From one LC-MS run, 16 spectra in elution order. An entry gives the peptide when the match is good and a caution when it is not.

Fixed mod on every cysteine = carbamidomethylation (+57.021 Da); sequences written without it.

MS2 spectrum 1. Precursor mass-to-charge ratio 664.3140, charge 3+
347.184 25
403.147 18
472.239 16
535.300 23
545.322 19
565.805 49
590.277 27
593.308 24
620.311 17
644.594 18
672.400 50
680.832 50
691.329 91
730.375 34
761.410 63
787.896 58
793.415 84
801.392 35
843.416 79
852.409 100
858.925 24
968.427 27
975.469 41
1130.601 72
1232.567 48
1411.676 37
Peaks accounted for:
ion	m/z
y5	590.277
y6 +T	691.329
y9 +GNL	975.469
y11 +EQ	1232.567
y12++ +K	680.832
y13++ +V	730.375
y14++ +D	787.896
y15++ +E	852.409
y15-H2O++	843.416
int(SAED)	403.147
int(EDVK)	472.239
Shortlist:
1) [Acetyl]-SSAEDVKEQGNLTNEAEK (confidence 90%)
Monoisotopic mass: 1989.9127 Da; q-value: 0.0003

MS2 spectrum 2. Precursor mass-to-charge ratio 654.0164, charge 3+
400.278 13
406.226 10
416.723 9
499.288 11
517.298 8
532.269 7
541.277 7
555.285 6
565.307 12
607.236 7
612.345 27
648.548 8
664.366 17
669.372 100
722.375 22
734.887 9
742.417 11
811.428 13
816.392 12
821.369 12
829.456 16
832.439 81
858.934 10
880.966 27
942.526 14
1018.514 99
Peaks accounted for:
ion	m/z
y5	612.345
y6 +G	669.372
y7 +Y	832.439
y7++	416.723
y8 +W	1018.514
y12++	722.375
b5	517.298
b7 +PQ	742.417
b8 +S	829.456
b9 +I	942.526
b15++	858.934
b5-H2O	499.288
b8-H2O	811.428
b8-H2O++	406.226
Shortlist:
1) TVKSTPQSIWYGPDRPK (confidence 99%)
Monoisotopic mass: 1959.0214 Da; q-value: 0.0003

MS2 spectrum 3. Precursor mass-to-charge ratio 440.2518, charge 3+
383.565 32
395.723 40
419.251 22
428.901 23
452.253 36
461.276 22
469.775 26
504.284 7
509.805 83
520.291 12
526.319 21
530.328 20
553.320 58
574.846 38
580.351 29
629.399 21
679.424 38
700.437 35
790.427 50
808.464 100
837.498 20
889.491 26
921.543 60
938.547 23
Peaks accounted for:
ion	m/z
y4	452.253
y5 +K	580.351
y6 +V	679.424
y7 +E	808.464
y8 +I	921.543
y8++	461.276
y9++ +P	509.805
y10++ +S	553.320
int(EVKF)	504.284
Shortlist:
1) NVSPIEVKFTGK (confidence 99%)
Monoisotopic mass: 1317.7293 Da; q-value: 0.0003
Likely co-fragmented peptide: VAPLTHAVGNVLK (3+), giving y6 629.399, y7 700.437, y8 837.498, y9 938.547

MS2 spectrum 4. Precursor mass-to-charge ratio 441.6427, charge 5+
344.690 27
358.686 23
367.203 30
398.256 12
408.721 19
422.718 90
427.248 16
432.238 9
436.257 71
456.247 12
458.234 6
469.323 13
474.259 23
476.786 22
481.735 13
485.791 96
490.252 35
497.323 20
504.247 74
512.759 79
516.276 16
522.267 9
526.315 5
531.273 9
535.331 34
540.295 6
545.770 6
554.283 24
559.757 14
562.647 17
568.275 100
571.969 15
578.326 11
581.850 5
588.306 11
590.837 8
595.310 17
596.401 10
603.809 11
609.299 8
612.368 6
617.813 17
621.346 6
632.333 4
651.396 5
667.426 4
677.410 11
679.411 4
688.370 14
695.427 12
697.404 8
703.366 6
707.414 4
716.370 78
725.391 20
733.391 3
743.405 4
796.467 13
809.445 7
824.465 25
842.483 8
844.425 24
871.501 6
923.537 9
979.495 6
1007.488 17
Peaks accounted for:
ion	m/z
y4	474.259
y8	871.501
y8++	436.257
y9++ +V	485.791
y10++ +V	535.331
b4	432.238
b6 +FH	716.370
b6++	358.686
b7 +Q	844.425
b7++	422.718
b8 +Y	1007.488
b8++	504.247
b9++ +Q	568.275
b10++ +V	617.813
b13+++ +VGR	516.276
y4-H2O	456.247
y7-H2O	796.467
y8-H2O++	427.248
y9-H2O++	476.786
y10-H2O++	526.315
y11-NH3++	590.837
b9-NH3++	559.757
b10-NH3++	609.299
a6	688.370
a8	979.495
int(GRAL)	398.256
int(FRFH)	588.306
Shortlist:
1) GAFRFHQYQVVGRALPTEK (confidence 99%)
Monoisotopic mass: 2203.1651 Da; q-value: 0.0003

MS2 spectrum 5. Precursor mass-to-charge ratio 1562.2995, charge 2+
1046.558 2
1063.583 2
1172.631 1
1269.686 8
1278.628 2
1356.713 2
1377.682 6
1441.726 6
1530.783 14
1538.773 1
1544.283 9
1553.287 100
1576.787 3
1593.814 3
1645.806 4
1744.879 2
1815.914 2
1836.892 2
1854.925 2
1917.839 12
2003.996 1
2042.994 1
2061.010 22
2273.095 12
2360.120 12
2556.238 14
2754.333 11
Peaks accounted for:
ion	m/z
y10	1172.631
y11 +P	1269.686
y12 +S	1356.713
y14 +SS	1530.783
y15 +D	1645.806
y16 +V	1744.879
y17 +A	1815.914
y19 +ST	2003.996
y20 +G	2061.010
y22 +PD	2273.095
y23 +S	2360.120
y25 +PV	2556.238
y25++	1278.628
y27 +PT	2754.333
y27++	1377.682
y28++ +K	1441.726
b10	1063.583
b16	1593.814
b19 +SSS	1854.925
y20-H2O	2042.994
b10-NH3	1046.558
b16-NH3	1576.787
b19-H2O	1836.892
prec-H2O++	1553.287
Shortlist:
1) QLKPTPVSPDGSTAVDSSSPPSTTELQIQR (confidence 90%)
Monoisotopic mass: 3122.5732 Da; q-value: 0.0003

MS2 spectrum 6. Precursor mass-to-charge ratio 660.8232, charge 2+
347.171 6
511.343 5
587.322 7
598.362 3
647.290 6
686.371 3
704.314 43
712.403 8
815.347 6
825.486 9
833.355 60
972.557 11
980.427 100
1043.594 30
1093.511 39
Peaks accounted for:
ion	m/z
y5	647.290
y6 +G	704.314
y7 +E	833.355
y8 +F	980.427
y9 +L	1093.511
y7-H2O	815.347
Shortlist:
1) AGVLFEGGNWDR (confidence 90%)
Monoisotopic mass: 1319.6258 Da; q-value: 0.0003

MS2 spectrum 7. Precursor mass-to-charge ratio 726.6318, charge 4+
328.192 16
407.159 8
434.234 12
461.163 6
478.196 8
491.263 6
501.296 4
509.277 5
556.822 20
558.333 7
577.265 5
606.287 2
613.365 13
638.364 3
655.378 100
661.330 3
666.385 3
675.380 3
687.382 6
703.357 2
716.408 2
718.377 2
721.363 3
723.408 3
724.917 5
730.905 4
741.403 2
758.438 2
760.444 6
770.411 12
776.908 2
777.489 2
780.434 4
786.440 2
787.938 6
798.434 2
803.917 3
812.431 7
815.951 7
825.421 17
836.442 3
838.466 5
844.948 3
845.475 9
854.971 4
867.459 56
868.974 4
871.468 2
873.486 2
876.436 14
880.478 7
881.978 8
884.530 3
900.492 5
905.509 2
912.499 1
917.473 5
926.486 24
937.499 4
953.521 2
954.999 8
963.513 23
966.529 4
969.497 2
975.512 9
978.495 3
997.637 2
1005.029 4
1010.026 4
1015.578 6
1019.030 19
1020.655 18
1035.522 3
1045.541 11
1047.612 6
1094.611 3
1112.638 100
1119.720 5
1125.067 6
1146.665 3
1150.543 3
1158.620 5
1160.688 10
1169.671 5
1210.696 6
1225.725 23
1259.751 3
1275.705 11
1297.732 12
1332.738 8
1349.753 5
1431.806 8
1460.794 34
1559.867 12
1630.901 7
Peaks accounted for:
ion	m/z
y6	558.333
y7 +P	655.378
y7++	328.192
y8 +D	770.411
y9 +P	867.459
y9++	434.234
b3 +YNE	407.159
b4 +A	478.196
b5 +V	577.265
b13++	741.403
b14++ +A	776.908
b15++ +A	812.431
b16++ +I	868.974
b17++ +D	926.486
b18++ +G	954.999
b19++ +Q	1019.030
b21++ +PD	1125.067
y10-NH3	978.495
y11-NH3	1035.522
y12-NH3	1150.543
y15-NH3++	703.357
b4-NH3	461.163
b15-NH3++	803.917
b17-H2O++	917.473
b19-H2O++	1010.026
int(PGGPTV)	509.277
Shortlist:
1) YNEAVYSSAKRLVAAIDGQPDPGGPTVK (confidence 99%)
Monoisotopic mass: 2902.4825 Da; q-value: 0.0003

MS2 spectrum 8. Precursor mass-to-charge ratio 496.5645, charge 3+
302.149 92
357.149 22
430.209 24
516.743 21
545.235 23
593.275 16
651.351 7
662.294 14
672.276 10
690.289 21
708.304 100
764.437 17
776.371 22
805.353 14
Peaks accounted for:
ion	m/z
b3 +VMA	302.149
b4 +Q	430.209
b6 +TM	662.294
Shortlist:
1) VMAQTMM[Oxidation]KMEGSK (confidence 25%)
2) VMAQTMMKM[Oxidation]EGSK (confidence 25%)
3) VMAQTM[Oxidation]MKMEGSK (confidence 20%)
4) VM[Oxidation]AQTMMKMEGSK (confidence 5%)
5) another sequence or form (confidence 25%)
Localization is not certain.

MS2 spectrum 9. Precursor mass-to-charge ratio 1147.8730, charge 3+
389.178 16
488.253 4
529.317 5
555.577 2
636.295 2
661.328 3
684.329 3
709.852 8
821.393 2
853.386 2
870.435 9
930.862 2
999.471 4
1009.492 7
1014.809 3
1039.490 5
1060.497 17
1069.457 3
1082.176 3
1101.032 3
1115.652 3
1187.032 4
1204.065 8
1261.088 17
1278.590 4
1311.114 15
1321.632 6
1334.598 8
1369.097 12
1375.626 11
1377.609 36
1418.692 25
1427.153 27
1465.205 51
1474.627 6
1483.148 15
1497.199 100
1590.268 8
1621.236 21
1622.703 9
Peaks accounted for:
ion	m/z
y5	529.317
y8 +PED	870.435
y9 +E	999.471
y12 +PPQ	1321.632
y12++	661.328
y13 +P	1418.692
y13++	709.852
y22++	1261.088
y26++	1497.199
y27+++ +W	1060.497
y26-CH4SO++	1465.205
b10-H2O	1278.590
Shortlist:
1) YVWPFEVDIM[Oxidation]EPSREEPPPQEPEDVGPTR (confidence 90%)
Monoisotopic mass: 3440.5871 Da; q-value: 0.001

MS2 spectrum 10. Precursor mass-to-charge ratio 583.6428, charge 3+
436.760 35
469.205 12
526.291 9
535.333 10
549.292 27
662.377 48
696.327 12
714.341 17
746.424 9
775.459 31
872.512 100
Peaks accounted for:
ion	m/z
y5	549.292
y6 +I	662.377
y7 +L	775.459
y8 +P	872.512
y8++	436.760
b8	714.341
b6-H2O	469.205
b8-H2O	696.327
int(PLISD)	526.291
Shortlist:
1) SGGLGDLNYPLISDVTK (confidence 90%)
Monoisotopic mass: 1747.8992 Da; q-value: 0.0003

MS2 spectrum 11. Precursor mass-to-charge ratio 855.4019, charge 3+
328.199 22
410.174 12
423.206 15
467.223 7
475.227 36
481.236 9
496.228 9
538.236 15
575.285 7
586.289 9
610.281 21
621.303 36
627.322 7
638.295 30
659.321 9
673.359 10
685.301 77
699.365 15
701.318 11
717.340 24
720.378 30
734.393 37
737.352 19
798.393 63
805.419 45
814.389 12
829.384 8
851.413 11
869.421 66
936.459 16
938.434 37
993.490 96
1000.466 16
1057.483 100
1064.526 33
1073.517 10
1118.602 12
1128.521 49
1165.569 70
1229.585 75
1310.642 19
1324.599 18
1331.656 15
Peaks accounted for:
ion	m/z
y3 +TM[Oxidation]R	423.206
y4 +D	538.236
y5 +F	685.301
y6 +I	798.393
y7 +A	869.421
y8 +M	1000.466
y9 +G	1057.483
y10 +A	1128.521
y11 +T	1229.585
b4	475.227
b5 +Y	638.295
b6 +V	737.352
b7 +N	851.413
b8 +S	938.434
y5-CH4SO	621.303
y6-CH4SO	734.393
y9-CH4SO	993.490
y10-CH4SO	1064.526
y11-CH4SO	1165.569
y12-H2O	1310.642
b6-CH4SO	673.359
int(VM[Oxidation]Y)	410.174
Shortlist:
1) DIVM[Oxidation]YVNSPGGSVTAGMAIFDTM[Oxidation]R (confidence 99%)
Monoisotopic mass: 2563.1757 Da; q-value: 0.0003

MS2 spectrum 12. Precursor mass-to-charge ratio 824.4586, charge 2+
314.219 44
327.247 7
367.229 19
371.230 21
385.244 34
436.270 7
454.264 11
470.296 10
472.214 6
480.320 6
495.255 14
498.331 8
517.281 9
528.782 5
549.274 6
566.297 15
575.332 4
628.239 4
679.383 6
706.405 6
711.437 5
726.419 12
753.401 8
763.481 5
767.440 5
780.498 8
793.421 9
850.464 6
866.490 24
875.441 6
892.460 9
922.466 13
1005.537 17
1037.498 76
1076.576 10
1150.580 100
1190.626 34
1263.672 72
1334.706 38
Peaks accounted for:
ion	m/z
y4	495.255
y5 +A	566.297
y6 +I	679.383
y7 +N	793.421
y8 +E	922.466
y9 +D	1037.498
y10 +L	1150.580
y11 +L	1263.672
y12 +A	1334.706
b4	385.244
b5 +L	498.331
y5-NH3	549.274
b4-H2O	367.229
b5-H2O	480.320
Shortlist:
1) SLLALLDENIANAYK (confidence 99%)
Monoisotopic mass: 1646.8879 Da; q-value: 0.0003

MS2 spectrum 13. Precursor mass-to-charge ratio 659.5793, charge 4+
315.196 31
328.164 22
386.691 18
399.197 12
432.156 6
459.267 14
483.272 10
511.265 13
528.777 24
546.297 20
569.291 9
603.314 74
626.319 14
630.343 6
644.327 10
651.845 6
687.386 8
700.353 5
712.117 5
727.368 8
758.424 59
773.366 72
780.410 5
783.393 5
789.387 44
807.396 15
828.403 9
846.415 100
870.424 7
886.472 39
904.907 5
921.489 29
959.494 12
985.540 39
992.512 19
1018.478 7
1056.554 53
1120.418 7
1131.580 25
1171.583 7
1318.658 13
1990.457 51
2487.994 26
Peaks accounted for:
ion	m/z
y5	459.267
y6 +S	546.297
y7 +G	603.314
y8 +W	789.387
y9 +G	846.415
y10 +L	959.494
y11 +P	1056.554
y11++	528.777
y12 +D	1171.583
y13 +F	1318.658
b7	644.327
b8 +Y	807.396
b11 +PGG	1018.478
b12 +L	1131.580
y8-NH3++	386.691
y9-H2O	828.403
b6-H2O	569.291
b7-H2O	626.319
Shortlist:
1) LTGTDVGYPGGLWFDPLGWGSGSPAK (confidence 90%)
Monoisotopic mass: 2634.2755 Da; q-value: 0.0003

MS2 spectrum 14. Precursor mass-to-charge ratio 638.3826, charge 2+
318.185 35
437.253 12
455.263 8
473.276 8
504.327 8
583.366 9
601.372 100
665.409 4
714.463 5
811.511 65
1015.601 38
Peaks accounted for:
ion	m/z
y4	504.327
y5 +P	601.372
y6 +L	714.463
y7 +P	811.511
y9 +GF	1015.601
b3 +FLG	318.185
int(PLPPFL)	665.409
Shortlist:
1) FLGFPLPPFLK (confidence 99%)
Monoisotopic mass: 1274.7427 Da; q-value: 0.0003

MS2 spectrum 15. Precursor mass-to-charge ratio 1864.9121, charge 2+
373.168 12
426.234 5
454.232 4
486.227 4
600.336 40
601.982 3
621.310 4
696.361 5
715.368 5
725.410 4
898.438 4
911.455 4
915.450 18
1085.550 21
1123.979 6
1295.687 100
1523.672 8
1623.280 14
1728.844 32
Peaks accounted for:
ion	m/z
y5	600.336
y6 +D	715.368
y8 +AE	915.450
y10 +GL	1085.550
y12 +PL	1295.687
y16	1728.844
b4	486.227
b9	911.455
int(PGLAS)	426.234
int(PENL)	454.232
Shortlist:
1) GEWLPGLASPDYLTGSLAGDNGFDPLGLAEDPENLK (confidence 60%)
2) another sequence or form (confidence 40%)

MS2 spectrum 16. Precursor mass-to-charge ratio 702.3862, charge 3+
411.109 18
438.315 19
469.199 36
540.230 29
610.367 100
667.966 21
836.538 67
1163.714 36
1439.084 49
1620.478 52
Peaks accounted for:
ion	m/z
y6	610.367
y8 +II	836.538
y11 +DLV	1163.714
b5	540.230
Shortlist:
1) [Gln->pyro-Glu]-QLEDALTGMDLVIIPAGIPR (confidence 90%)
Monoisotopic mass: 2104.1238 Da; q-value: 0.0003

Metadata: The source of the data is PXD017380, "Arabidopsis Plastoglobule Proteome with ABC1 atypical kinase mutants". Sampled organism(s): Arabidopsis thaliana. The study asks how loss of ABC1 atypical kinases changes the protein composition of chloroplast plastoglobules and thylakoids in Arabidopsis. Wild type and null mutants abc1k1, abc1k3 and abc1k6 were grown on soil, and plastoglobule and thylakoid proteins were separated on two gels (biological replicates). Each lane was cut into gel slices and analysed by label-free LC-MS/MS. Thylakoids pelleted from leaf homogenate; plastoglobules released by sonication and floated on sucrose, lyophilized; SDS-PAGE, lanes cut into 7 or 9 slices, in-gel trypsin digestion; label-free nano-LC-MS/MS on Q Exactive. Conditions of this sample: strain: Col-0; time: 2.5 weeks growth; medium: soil, 16 hour photoperiod. Digestion enzyme: trypsin. The peptides were measured on Q Exactive.